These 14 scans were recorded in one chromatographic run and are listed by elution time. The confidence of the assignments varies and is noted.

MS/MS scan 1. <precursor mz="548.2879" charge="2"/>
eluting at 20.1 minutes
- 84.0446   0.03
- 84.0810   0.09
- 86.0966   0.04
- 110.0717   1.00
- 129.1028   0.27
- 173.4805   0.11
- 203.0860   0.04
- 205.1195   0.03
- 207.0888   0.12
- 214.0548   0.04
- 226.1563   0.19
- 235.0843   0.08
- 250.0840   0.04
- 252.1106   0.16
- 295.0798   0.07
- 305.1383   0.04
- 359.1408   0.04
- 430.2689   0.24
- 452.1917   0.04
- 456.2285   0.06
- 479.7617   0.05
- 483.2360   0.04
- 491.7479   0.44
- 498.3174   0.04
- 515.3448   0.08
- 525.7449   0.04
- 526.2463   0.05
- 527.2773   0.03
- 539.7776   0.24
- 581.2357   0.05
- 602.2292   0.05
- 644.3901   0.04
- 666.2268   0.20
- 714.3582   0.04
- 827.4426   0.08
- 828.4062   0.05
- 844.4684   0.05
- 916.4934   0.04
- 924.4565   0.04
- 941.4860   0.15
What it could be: {"HNAEERRAL": "99%"}
Calculated mass: 1094.5581 Da | Precursor mass error: +2.9 ppm | Share of listed intensity explained: 48% | Backbone bonds with an ion: 4 of 8 | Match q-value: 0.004 | Organism: Homo sapiens
Fragment matches:
| m/z | ion |
|---|---|
| 84.0446 | E-H2O immonium |
| 86.0966 | L/I immonium |
| 110.0717 | H immonium |
| 235.0843 | b2-NH3 |
| 252.1106 | b2 |
| 305.1383 | b3-H2O |
| 452.1917 | b4 |
| 479.7617 | y8++ |
| 498.3174 | y4-NH3 |
| 515.3448 | y4 |
| 539.7776 | prec-NH3++ |
| 581.2357 | b5 |
| 644.3901 | y5 |
| 827.4426 | y7-NH3 |
| 844.4684 | y7 |
| 941.4860 | y8-NH3 |

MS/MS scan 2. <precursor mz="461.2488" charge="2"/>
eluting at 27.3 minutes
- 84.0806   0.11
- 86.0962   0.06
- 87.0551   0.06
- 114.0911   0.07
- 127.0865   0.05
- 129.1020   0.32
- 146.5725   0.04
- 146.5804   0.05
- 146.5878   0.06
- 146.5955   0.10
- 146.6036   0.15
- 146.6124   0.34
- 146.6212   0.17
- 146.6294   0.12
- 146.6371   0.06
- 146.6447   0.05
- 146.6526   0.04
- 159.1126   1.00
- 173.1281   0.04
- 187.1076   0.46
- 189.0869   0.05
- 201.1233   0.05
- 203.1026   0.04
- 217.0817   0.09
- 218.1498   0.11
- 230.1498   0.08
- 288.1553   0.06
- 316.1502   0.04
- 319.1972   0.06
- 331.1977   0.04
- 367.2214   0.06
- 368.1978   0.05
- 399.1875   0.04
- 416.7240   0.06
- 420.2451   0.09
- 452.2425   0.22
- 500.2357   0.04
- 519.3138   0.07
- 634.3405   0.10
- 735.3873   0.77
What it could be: {"SVTDVTTKA": "99%"}
Calculated mass: 920.4815 Da | Precursor mass error: +1.7 ppm | Share of listed intensity explained: 65% | Backbone bonds with an ion: 7 of 8 | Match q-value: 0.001 | Organism: Homo sapiens
Fragment matches:
| m/z | ion |
|---|---|
| 84.0806 | K-NH3 immonium |
| 159.1126 | a2 |
| 187.1076 | b2 |
| 189.0869 | internal TD-CO |
| 201.1233 | y2-NH3 |
| 203.1026 | internal TT |
| 217.0817 | internal TD |
| 218.1498 | y2 |
| 230.1498 | internal TK |
| 288.1553 | b3 |
| 316.1502 | internal VTD |
| 319.1972 | y3 |
| 331.1977 | internal TTK |
| 368.1978 | y7++ |
| 416.7240 | b8++ |
| 420.2451 | y4 |
| 452.2425 | prec-H2O++ |
| 519.3138 | y5 |
| 634.3405 | y6 |
| 735.3873 | y7 |

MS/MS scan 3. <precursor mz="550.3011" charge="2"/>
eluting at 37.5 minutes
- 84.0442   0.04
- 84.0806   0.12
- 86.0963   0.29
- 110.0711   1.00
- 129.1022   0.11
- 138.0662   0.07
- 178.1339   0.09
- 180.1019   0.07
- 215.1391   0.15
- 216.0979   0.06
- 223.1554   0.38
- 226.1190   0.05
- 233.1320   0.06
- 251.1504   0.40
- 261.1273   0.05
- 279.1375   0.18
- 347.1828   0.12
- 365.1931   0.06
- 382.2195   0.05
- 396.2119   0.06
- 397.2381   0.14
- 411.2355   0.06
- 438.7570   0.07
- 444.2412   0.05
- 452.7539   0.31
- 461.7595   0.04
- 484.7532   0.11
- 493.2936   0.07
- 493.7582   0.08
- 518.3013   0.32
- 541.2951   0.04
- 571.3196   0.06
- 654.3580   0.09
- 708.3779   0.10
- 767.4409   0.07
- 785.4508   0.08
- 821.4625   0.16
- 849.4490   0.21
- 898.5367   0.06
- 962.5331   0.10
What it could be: {"HLNKSQIM(ox)L": "99%"}
Calculated mass: 1098.5856 Da | Precursor mass error: +1.9 ppm | Share of listed intensity explained: 74% | Backbone bonds with an ion: 7 of 8 | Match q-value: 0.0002 | Organism: Homo sapiens
Fragment matches:
| m/z | ion |
|---|---|
| 84.0442 | Q-NH3 immonium |
| 84.0806 | K-NH3 immonium |
| 86.0963 | L/I immonium |
| 110.0711 | H immonium |
| 215.1391 | y2-CH4SO |
| 216.0979 | internal SQ |
| 223.1554 | a2 |
| 251.1504 | b2 |
| 261.1273 | y2-H2O |
| 279.1375 | y2 |
| 347.1828 | b3-H2O |
| 365.1931 | b3 |
| 411.2355 | b7++ |
| 484.7532 | b8++ |
| 493.2936 | b4 |
| 518.3013 | prec-CH4SO++ |
| 541.2951 | prec-H2O++ |
| 708.3779 | b6 |
| 785.4508 | y7-CH4SO |
| 821.4625 | b7 |
| 849.4490 | y7 |
| 898.5367 | y8-CH4SO |
| 962.5331 | y8 |

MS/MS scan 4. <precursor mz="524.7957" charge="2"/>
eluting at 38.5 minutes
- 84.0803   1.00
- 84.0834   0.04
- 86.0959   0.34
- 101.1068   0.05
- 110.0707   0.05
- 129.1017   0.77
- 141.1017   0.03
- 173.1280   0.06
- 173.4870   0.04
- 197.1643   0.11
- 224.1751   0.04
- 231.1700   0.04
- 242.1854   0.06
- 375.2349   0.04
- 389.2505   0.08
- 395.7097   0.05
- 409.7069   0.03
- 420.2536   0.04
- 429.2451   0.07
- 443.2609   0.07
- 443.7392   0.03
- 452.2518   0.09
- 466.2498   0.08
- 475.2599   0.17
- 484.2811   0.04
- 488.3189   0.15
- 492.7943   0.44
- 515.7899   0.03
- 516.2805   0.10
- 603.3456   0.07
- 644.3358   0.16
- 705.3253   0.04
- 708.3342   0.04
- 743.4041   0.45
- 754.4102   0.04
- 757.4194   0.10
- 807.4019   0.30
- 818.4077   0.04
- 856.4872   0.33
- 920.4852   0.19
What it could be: {"KLGM(ox)DLTRV": "50%", "KLGM(ox)ESRLV": "50%"}
Fragment matches (top candidate):
| m/z | ion |
|---|---|
| 84.0803 | K-NH3 immonium |
| 86.0959 | L/I immonium |
| 101.1068 | a1 |
| 224.1751 | b2-H2O |
| 242.1854 | b2 |
| 375.2349 | y3 |
| 466.2498 | b8++ |
| 488.3189 | y4 |
| 492.7943 | prec-CH4SO++ |
| 515.7899 | prec-H2O++ |
| 516.2805 | prec-NH3++ |
| 603.3456 | y5 |
| 743.4041 | y7-CH4SO |
| 807.4019 | y7 |
| 856.4872 | y8-CH4SO |
| 920.4852 | y8 |

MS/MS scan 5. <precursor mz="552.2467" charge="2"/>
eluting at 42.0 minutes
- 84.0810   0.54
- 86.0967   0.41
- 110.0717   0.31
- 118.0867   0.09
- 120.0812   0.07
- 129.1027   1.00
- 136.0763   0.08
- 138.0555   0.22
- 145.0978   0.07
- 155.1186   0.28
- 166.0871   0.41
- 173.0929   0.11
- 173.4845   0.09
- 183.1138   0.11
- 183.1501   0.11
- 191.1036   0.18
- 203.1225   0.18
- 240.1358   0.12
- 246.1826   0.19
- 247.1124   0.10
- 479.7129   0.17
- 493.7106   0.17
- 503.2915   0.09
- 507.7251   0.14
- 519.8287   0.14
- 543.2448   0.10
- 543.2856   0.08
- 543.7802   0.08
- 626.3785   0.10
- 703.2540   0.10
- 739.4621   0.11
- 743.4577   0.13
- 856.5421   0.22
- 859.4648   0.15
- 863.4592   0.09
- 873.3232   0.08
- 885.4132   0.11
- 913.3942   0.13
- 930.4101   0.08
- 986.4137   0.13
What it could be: {"VM(ox)DNHMELV": "70%", "VMDNHM(ox)ELV": "15%"}
Organism: Homo sapiens
Fragment matches (top candidate):
| m/z | ion |
|---|---|
| 86.0967 | L/I immonium |
| 110.0717 | H immonium |
| 118.0867 | y1 |
| 183.1138 | b2-CH4SO |
| 247.1124 | b2 |
| 493.7106 | b8++ |
| 543.2448 | prec-H2O++ |
| 873.3232 | b7 |
| 986.4137 | b8 |

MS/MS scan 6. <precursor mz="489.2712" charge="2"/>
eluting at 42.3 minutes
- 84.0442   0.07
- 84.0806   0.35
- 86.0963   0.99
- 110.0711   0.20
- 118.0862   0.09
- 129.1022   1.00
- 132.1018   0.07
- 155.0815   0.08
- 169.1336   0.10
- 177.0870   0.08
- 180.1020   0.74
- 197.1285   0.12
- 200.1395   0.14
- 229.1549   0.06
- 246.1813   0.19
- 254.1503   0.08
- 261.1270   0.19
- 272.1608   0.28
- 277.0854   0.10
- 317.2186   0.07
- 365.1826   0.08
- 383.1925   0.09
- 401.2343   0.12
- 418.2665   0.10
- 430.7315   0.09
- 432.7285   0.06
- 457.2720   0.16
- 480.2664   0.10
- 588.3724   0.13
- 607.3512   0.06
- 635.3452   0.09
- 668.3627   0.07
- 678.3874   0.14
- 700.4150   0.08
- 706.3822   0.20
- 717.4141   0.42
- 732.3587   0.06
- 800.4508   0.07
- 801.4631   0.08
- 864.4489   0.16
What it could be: {"LM(ox)EGLTAKV": "99%"}
Calculated mass: 976.5263 Da | Precursor mass error: +1.6 ppm | Share of listed intensity explained: 50% | Backbone bonds with an ion: 7 of 8 | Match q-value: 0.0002 | Organism: Homo sapiens
Fragment matches:
| m/z | ion |
|---|---|
| 84.0442 | E-H2O immonium |
| 84.0806 | K-NH3 immonium |
| 86.0963 | L/I immonium |
| 118.0862 | y1 |
| 197.1285 | b2-CH4SO |
| 229.1549 | y2-NH3 |
| 246.1813 | y2 |
| 261.1270 | b2 |
| 317.2186 | y3 |
| 383.1925 | b4-CH4SO |
| 418.2665 | y4 |
| 430.7315 | b8++ |
| 432.7285 | y8++ |
| 457.2720 | prec-CH4SO++ |
| 480.2664 | prec-H2O++ |
| 588.3724 | y6 |
| 668.3627 | b7-CH4SO |
| 717.4141 | y7 |
| 732.3587 | b7 |
| 800.4508 | y8-CH4SO |
| 864.4489 | y8 |
Looks chimeric with: RMLPHAPGV (2+), giving y3 272.1608, b3 401.2343, b5 635.3452, b6 706.3822

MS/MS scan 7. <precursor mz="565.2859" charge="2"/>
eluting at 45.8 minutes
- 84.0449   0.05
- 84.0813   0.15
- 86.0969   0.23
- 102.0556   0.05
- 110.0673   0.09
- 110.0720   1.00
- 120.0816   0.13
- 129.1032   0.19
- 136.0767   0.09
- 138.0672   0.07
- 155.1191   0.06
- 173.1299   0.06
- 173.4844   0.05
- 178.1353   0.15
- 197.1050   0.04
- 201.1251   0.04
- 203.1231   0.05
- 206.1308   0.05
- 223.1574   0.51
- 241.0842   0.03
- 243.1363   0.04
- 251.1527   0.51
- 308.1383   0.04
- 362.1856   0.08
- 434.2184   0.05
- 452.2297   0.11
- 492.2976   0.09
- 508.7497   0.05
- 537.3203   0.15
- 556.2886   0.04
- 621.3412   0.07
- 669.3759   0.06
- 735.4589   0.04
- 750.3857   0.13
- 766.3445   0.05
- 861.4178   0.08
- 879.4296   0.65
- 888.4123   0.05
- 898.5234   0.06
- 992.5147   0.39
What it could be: {"HLEEEGRFL": "99%"}
Calculated mass: 1128.5564 Da | Precursor mass error: +0.8 ppm | Share of listed intensity explained: 69% | Backbone bonds with an ion: 5 of 8 | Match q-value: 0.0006 | Organism: Homo sapiens
Fragment matches:
| m/z | ion |
|---|---|
| 84.0449 | E-H2O immonium |
| 86.0969 | L/I immonium |
| 102.0556 | E immonium |
| 110.0720 | H immonium |
| 120.0816 | F immonium |
| 223.1574 | a2 |
| 243.1363 | internal LE |
| 251.1527 | b2 |
| 362.1856 | b3-H2O |
| 492.2976 | y4 |
| 556.2886 | prec-H2O++ |
| 621.3412 | y5 |
| 750.3857 | y6 |
| 861.4178 | y7-H2O |
| 879.4296 | y7 |
| 992.5147 | y8 |

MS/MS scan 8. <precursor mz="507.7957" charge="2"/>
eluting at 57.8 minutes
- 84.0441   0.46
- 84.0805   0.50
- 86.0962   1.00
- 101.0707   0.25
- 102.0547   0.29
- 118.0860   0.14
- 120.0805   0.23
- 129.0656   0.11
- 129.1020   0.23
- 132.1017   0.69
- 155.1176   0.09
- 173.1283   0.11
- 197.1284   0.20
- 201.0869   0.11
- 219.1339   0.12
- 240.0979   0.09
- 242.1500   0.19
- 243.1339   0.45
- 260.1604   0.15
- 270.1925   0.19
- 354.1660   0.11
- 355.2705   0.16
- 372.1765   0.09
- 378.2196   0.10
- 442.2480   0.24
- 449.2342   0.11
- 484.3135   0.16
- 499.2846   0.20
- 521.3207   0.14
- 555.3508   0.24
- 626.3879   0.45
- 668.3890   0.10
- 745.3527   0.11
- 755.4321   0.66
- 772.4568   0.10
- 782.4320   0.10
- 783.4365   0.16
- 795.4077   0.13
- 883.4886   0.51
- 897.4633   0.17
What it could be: {"KLLEAAEQL": "99%"}
Calculated mass: 1013.5757 Da | Precursor mass error: +1.1 ppm | Share of listed intensity explained: 72% | Backbone bonds with an ion: 6 of 8 | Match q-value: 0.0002
Fragment matches:
| m/z | ion |
|---|---|
| 84.0441 | E-H2O immonium |
| 84.0805 | K-NH3 immonium |
| 86.0962 | L/I immonium |
| 101.0707 | Q immonium |
| 102.0547 | E immonium |
| 132.1017 | y1 |
| 201.0869 | internal EA |
| 242.1500 | y2-H2O |
| 243.1339 | y2-NH3 |
| 260.1604 | y2 |
| 355.2705 | b3 |
| 372.1765 | y3-NH3 |
| 378.2196 | b7++ |
| 442.2480 | b8++ |
| 484.3135 | b4 |
| 499.2846 | prec-NH3++ |
| 555.3508 | b5 |
| 626.3879 | b6 |
| 755.4321 | b7 |
| 883.4886 | b8 |
Looks chimeric with: RLPPGFNDV (2+), giving y1 118.0860, b2 270.1925, b5 521.3207, b6 668.3890, y7 745.3527, b7 782.4320, b8 897.4633

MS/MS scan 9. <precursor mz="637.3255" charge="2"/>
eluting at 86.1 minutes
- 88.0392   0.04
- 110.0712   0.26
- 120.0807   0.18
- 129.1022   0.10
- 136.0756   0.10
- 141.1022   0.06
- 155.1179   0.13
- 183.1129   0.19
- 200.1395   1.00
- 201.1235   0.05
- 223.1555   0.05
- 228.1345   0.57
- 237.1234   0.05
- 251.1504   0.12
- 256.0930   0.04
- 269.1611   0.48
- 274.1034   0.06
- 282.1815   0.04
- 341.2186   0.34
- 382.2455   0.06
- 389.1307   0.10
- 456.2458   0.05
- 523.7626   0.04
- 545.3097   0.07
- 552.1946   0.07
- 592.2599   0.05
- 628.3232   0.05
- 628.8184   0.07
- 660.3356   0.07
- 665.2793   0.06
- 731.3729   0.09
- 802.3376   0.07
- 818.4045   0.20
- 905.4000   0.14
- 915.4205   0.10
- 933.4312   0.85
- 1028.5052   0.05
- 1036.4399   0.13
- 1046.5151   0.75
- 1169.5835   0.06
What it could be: {"NLIDSADYIHL": "99%"}
Calculated mass: 1272.6350 Da | Precursor mass error: +1.1 ppm | Share of listed intensity explained: 80% | Backbone bonds with an ion: 8 of 10 | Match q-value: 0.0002 | Organism: Homo sapiens
Fragment matches:
| m/z | ion |
|---|---|
| 88.0392 | D immonium |
| 110.0712 | H immonium |
| 136.0756 | Y immonium |
| 200.1395 | a2 |
| 228.1345 | b2 |
| 251.1504 | y2-H2O |
| 256.0930 | internal DSA-H2O |
| 269.1611 | y2 |
| 274.1034 | internal DSA |
| 341.2186 | b3 |
| 382.2455 | y3 |
| 389.1307 | internal DSAD |
| 456.2458 | b4 |
| 523.7626 | y9++ |
| 545.3097 | y4 |
| 628.3232 | prec-H2O++ |
| 628.8184 | prec-NH3++ |
| 660.3356 | y5 |
| 731.3729 | y6 |
| 818.4045 | y7 |
| 915.4205 | y8-H2O |
| 933.4312 | y8 |
| 1028.5052 | y9-H2O |
| 1046.5151 | y9 |

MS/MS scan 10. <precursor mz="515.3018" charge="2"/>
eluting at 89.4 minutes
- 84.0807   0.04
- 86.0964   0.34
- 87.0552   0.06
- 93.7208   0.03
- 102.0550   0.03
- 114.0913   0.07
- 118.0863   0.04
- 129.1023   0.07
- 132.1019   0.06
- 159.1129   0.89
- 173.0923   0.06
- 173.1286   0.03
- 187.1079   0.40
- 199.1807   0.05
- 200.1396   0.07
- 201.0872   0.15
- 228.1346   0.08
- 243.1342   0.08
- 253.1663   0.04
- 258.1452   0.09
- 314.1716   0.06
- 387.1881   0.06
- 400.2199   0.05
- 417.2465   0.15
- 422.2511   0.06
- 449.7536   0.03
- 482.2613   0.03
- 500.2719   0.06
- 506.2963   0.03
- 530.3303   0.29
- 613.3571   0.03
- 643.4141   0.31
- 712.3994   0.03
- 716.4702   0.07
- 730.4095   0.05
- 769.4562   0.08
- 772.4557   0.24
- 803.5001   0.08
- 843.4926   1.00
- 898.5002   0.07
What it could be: {"SVAELLREL": "99%"}
Calculated mass: 1028.5866 Da | Precursor mass error: +2.4 ppm | Share of listed intensity explained: 87% | Backbone bonds with an ion: 7 of 8 | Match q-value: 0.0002 | Organism: Homo sapiens
Fragment matches:
| m/z | ion |
|---|---|
| 86.0964 | L/I immonium |
| 102.0550 | E immonium |
| 114.0913 | y1-H2O |
| 132.1019 | y1 |
| 159.1129 | a2 |
| 173.0923 | internal AE-CO |
| 187.1079 | b2 |
| 201.0872 | internal AE |
| 243.1342 | y2-H2O |
| 258.1452 | b3 |
| 314.1716 | internal AEL |
| 387.1881 | b4 |
| 400.2199 | y3-NH3 |
| 417.2465 | y3 |
| 422.2511 | y7++ |
| 449.7536 | b8++ |
| 482.2613 | b5-H2O |
| 500.2719 | b5 |
| 506.2963 | prec-H2O++ |
| 530.3303 | y4 |
| 613.3571 | b6 |
| 643.4141 | y5 |
| 769.4562 | b7 |
| 772.4557 | y6 |
| 843.4926 | y7 |
| 898.5002 | b8 |

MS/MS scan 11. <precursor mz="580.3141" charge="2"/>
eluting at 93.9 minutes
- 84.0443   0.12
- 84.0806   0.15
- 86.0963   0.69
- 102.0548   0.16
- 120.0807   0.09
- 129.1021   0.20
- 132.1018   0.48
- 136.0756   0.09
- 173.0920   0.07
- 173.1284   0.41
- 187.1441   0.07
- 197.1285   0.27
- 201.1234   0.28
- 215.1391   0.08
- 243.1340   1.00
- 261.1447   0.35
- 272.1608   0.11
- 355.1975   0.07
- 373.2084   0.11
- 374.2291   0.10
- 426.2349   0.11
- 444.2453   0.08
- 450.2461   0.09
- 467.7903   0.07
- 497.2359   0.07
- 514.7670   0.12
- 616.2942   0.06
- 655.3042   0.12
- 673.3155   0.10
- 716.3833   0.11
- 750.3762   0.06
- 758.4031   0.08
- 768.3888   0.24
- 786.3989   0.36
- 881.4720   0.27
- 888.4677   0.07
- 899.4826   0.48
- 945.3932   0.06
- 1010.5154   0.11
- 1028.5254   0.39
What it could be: {"SLATAGDGLIEL": "99%"}
Calculated mass: 1158.6132 Da | Precursor mass error: +0.4 ppm | Share of listed intensity explained: 82% | Backbone bonds with an ion: 9 of 11 | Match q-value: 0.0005 | Organism: Homo sapiens
Fragment matches:
| m/z | ion |
|---|---|
| 84.0443 | E-H2O immonium |
| 86.0963 | L/I immonium |
| 102.0548 | E immonium |
| 132.1018 | y1 |
| 173.0920 | internal AT |
| 173.1284 | a2 |
| 201.1234 | b2 |
| 243.1340 | y2-H2O |
| 261.1447 | y2 |
| 272.1608 | b3 |
| 355.1975 | b4-H2O |
| 373.2084 | b4 |
| 374.2291 | y3 |
| 426.2349 | b5-H2O |
| 444.2453 | b5 |
| 616.2942 | b7 |
| 655.3042 | b8-H2O |
| 673.3155 | b8 |
| 716.3833 | y7 |
| 758.4031 | a9 |
| 768.3888 | b9-H2O |
| 786.3989 | b9 |
| 881.4720 | b10-H2O |
| 888.4677 | y9 |
| 899.4826 | b10 |
| 1010.5154 | b11-H2O |
| 1028.5254 | b11 |

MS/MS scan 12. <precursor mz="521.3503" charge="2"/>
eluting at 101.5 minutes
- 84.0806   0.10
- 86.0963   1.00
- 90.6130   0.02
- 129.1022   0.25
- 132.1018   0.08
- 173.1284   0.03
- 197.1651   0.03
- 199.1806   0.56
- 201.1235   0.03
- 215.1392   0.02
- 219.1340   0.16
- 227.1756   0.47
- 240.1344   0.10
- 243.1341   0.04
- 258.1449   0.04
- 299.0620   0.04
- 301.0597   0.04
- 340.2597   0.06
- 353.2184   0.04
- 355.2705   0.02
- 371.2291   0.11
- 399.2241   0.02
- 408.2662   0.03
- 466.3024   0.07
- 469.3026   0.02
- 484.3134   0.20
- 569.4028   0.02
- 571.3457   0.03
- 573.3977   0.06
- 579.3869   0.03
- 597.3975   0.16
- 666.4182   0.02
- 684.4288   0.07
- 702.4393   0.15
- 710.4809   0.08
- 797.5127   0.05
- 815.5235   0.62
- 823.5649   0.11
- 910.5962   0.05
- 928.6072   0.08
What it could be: {"ILLEKILSL": "99%"}
Calculated mass: 1040.6845 Da | Precursor mass error: +1.5 ppm | Share of listed intensity explained: 89% | Backbone bonds with an ion: 8 of 8 | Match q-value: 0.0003 | Organism: Homo sapiens
Fragment matches:
| m/z | ion |
|---|---|
| 84.0806 | K-NH3 immonium |
| 86.0963 | L/I immonium |
| 132.1018 | y1 |
| 199.1806 | a2 |
| 201.1235 | y2-H2O |
| 215.1392 | internal LE-CO |
| 219.1340 | y2 |
| 227.1756 | b2 |
| 240.1344 | internal EK-H2O |
| 243.1341 | internal LE |
| 258.1449 | internal EK |
| 340.2597 | b3 |
| 353.2184 | internal LEK-H2O |
| 355.2705 | internal KIL |
| 371.2291 | internal LEK |
| 408.2662 | y7++ |
| 469.3026 | b4 |
| 484.3134 | internal LLEK |
| 569.4028 | a5 |
| 573.3977 | y5 |
| 579.3869 | b5-H2O |
| 597.3975 | b5 |
| 684.4288 | y6-H2O |
| 702.4393 | y6 |
| 710.4809 | b6 |
| 797.5127 | y7-H2O |
| 815.5235 | y7 |
| 823.5649 | b7 |
| 910.5962 | b8 |
| 928.6072 | y8 |

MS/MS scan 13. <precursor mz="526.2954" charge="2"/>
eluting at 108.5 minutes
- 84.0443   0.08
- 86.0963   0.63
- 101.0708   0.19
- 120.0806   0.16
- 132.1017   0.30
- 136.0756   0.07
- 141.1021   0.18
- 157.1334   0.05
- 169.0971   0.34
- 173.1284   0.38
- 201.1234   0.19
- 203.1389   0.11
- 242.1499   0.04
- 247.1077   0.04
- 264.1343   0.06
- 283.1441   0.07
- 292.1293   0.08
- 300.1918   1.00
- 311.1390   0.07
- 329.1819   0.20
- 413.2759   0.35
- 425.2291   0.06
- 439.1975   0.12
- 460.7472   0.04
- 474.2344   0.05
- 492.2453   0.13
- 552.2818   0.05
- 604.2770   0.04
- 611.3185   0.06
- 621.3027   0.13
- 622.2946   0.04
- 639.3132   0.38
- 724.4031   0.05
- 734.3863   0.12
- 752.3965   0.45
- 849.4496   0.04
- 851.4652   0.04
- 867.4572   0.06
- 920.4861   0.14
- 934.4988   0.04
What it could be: {"SLQYFIPAL": "99%"}
Calculated mass: 1050.5750 Da | Precursor mass error: +1.2 ppm | Share of listed intensity explained: 94% | Backbone bonds with an ion: 7 of 8 | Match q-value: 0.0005
Fragment matches:
| m/z | ion |
|---|---|
| 84.0443 | Q-NH3 immonium |
| 86.0963 | L/I immonium |
| 101.0708 | Q immonium |
| 120.0806 | F immonium |
| 132.1017 | y1 |
| 136.0756 | Y immonium |
| 141.1021 | internal PA-CO |
| 169.0971 | internal PA |
| 173.1284 | a2 |
| 201.1234 | b2 |
| 203.1389 | y2 |
| 242.1499 | internal LQ |
| 264.1343 | internal QY-CO |
| 283.1441 | internal YF-CO |
| 292.1293 | internal QY |
| 300.1918 | y3 |
| 311.1390 | internal YF |
| 329.1819 | b3 |
| 413.2759 | y4 |
| 439.1975 | internal QYF |
| 474.2344 | b4-H2O |
| 492.2453 | b4 |
| 552.2818 | internal LQYF |
| 611.3185 | a5 |
| 621.3027 | b5-H2O |
| 639.3132 | b5 |
| 724.4031 | a6 |
| 734.3863 | b6-H2O |
| 752.3965 | b6 |
| 849.4496 | b7 |
| 851.4652 | y7 |
| 920.4861 | b8 |

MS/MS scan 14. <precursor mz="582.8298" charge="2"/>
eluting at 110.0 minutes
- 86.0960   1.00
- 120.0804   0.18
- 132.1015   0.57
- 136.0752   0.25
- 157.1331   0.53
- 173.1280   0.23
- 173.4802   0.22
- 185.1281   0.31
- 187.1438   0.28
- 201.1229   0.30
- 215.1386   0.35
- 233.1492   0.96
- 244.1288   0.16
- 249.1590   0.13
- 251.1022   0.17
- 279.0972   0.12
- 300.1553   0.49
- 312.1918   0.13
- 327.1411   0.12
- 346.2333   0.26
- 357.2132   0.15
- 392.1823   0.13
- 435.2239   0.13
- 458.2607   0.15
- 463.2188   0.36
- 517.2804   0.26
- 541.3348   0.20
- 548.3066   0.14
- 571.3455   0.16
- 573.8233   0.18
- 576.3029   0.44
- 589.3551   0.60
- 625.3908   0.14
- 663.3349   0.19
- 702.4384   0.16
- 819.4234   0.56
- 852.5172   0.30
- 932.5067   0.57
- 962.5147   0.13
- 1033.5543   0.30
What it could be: {"ALDYISGVLTL": "99%"}
Calculated mass: 1163.6438 Da | Precursor mass error: +1.1 ppm | Share of listed intensity explained: 82% | Backbone bonds with an ion: 8 of 10 | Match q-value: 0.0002 | Organism: Homo sapiens
Fragment matches:
| m/z | ion |
|---|---|
| 86.0960 | L/I immonium |
| 132.1015 | y1 |
| 136.0752 | Y immonium |
| 157.1331 | a2 |
| 173.1280 | internal IS-CO |
| 185.1281 | b2 |
| 201.1229 | internal IS |
| 215.1386 | y2-H2O |
| 233.1492 | y2 |
| 244.1288 | internal SGV |
| 251.1022 | internal DY-CO |
| 279.0972 | internal DY |
| 300.1553 | b3 |
| 346.2333 | y3 |
| 357.2132 | internal ISGV |
| 392.1823 | internal LDY |
| 435.2239 | a4 |
| 463.2188 | b4 |
| 548.3066 | a5 |
| 571.3455 | y6-H2O |
| 573.8233 | prec-H2O++ |
| 576.3029 | b5 |
| 589.3551 | y6 |
| 663.3349 | b6 |
| 702.4384 | y7 |
| 819.4234 | b8 |
| 932.5067 | b9 |
| 962.5147 | y9-H2O |
| 1033.5543 | b10 |

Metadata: The sample was prepared from Homo sapiens. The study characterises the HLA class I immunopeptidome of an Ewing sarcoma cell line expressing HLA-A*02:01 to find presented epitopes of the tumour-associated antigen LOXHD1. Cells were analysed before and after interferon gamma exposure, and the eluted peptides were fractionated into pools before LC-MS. Recorded for this sample: run type: fraction series; strain: SK-N-MC expressing HLA-A*02:01; material: cells; health: Ewing sarcoma; treatment: interferon gamma; dose: 100 IU/mL; time: 24 h; extract: HLA class I peptides (bb7.2 immunoprecipitation); fraction: 9. No digest: the peptides were measured without adding a protease. Precursors were fragmented using HCD; instrument: Orbitrap Fusion.